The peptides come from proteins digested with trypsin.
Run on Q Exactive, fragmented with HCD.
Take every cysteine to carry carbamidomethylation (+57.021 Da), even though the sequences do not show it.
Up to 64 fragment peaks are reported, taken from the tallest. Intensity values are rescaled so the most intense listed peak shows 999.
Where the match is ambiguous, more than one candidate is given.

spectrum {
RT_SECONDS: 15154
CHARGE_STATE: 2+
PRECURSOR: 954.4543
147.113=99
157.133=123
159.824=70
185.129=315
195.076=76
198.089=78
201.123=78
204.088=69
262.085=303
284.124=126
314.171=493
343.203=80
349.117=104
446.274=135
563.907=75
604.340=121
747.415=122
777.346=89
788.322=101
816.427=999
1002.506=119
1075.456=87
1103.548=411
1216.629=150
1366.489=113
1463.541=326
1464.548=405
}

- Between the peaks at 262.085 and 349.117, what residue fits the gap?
  That is a gap of 87.032, so it matches serine (S) (residue mass 87.032).

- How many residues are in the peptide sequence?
  16 residues in total.

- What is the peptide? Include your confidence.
  M(ox)NSNTQITWPDGTWLK (confidence 99%)

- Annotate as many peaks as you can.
  147.113 y1; 198.089 b2-CH4SO; 262.085 b2; 349.117 b3; 446.274 y3; 604.340 y5; 788.322 b7-NH3; 816.427 y7; 1002.506 y8; 1075.456 b9-NH3; 1103.548 y9; 1216.629 y10

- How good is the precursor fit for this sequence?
  Referenced to the computed m/z of 954.4515, the error is +3.0 ppm.